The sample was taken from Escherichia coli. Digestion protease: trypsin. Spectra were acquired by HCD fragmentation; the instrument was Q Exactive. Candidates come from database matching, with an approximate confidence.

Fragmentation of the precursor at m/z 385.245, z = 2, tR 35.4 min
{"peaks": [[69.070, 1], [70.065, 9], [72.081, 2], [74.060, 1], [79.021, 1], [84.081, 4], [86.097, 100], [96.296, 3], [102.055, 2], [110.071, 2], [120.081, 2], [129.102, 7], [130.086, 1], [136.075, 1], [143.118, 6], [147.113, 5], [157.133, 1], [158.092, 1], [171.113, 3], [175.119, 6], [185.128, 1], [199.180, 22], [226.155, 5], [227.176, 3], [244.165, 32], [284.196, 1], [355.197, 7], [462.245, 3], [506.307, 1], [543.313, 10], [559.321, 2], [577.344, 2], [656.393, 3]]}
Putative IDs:
  LLGIEPK 0.99
Modified residues: none | Formula: C36H64N8O10 | Calculated monoisotopic mass: 768.4745 Da | Intensity explained: 88% | Bond coverage: 5 of 6 | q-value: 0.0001 | From protein: Uncharacterized protein YpfJ (ypfJ, P64431) | Protein positions: 176-182 | Order not shown by the fragments: I4-E5
Peak annotations: 70.065 = immonium P | 84.081 = immonium K-NH3 | 86.097 = immonium L/I | 102.055 = immonium E | 129.102 = y1-H2O | 130.086 = y1-NH3 | 143.118 = int. LG-CO | 147.113 = y1 | 171.113 = int. LG | 199.180 = a2 | 226.155 = y2-H2O | 227.176 = b2 | 244.165 = y2 | 284.196 = b3 | 355.197 = y3-H2O | 543.313 = y5 | 656.393 = y6